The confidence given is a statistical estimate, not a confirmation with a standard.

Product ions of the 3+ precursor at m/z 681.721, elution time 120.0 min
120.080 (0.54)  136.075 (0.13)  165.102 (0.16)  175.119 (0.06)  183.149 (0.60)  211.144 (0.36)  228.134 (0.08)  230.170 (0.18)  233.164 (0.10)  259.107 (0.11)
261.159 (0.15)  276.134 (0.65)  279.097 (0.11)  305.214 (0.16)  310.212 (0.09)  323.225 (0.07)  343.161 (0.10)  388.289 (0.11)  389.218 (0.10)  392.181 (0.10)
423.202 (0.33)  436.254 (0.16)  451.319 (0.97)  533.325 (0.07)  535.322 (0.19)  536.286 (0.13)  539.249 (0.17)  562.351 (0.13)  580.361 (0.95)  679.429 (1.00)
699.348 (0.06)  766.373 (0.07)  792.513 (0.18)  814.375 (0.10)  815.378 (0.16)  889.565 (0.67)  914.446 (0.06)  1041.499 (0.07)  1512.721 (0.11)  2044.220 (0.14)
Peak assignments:
| m/z | ion |
|---|---|
| 451.319 | y1 +K(tmtpro) |
| 580.361 | y2 +E |
| 679.429 | y3 +V |
| 792.513 | y4 +I |
| 889.565 | y5 +P |
| 276.134 | b2 +FQ |
| 423.202 | b3 +F |
| 536.286 | b4 +L |
| 699.348 | b5 +Y |
| 814.375 | b6 +D |
| 1041.499 | b8 +VQ |
| 562.351 | y2-18 |
| 259.107 | b2-17 |
| 183.149 | int(LP-28) |
| 211.144 | int(LP) |
| 228.134 | int(VQ) |
| 233.164 | int(FL-28) |
| 261.159 | int(FL) |
| 279.097 | int(YD) |
| 310.212 | int(PIV) |
| 343.161 | int(DVQ) |
| 389.218 | int(QFL) |
| 392.181 | int(LYD) |
| 539.249 | int(FLYD) |
| 120.080 | imm F |
| 136.075 | imm Y |
| 305.214 | cleaved tag |
Hits:
1) FQFLYDVQLPIVEK(tmtpro): almost certain
Mods: a TMTpro tag on K14
Formula: C93[13C]7H152N18[15N]2O25
Theoretical neutral mass: 2042.1413 Da
Explained intensity: 84%
Backbone bonds with an ion: 11 of 13
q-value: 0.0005
Protein's organism: Mus musculus
Precursor neutral mass: 2042.141 Da

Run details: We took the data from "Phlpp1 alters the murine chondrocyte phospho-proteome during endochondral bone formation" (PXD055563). The sample was obtained from Mus musculus. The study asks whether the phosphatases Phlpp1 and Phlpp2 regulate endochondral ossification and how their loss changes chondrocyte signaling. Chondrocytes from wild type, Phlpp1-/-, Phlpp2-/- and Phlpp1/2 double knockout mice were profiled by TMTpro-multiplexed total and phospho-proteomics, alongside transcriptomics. Conditions of this sample: material: chondrocytes; extract: total protein (unenriched); fraction: 11. For digestion, trypsin was used. The experiment used Orbitrap Fusion Lumos as its mass spectrometer.